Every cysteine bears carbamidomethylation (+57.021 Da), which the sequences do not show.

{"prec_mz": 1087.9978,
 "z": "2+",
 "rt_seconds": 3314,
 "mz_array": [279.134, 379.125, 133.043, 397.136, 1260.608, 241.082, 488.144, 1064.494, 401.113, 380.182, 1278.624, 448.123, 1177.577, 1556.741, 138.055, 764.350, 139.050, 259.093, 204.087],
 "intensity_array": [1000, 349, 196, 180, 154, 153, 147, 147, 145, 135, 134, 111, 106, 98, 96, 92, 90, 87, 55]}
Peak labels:
133.043: imm. C(cam)
241.082: b2-H2O
259.093: b2
279.134: y2
380.182: y3
401.113: b3-H2O
488.144: b4-H2O
1556.741: y15
Proposed peptide: EECSIPVCGGHGVTAQLTPY, 0.60
Precursor neutral mass: 2173.981 Da

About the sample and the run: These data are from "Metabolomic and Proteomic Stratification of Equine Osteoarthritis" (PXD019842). The sample material stems from Equus caballus. Sample conditions: material: synovial fluid; extract: ProteoMiner depleted. Proteolysis: trypsin. The mass spectrometer was Q Exactive.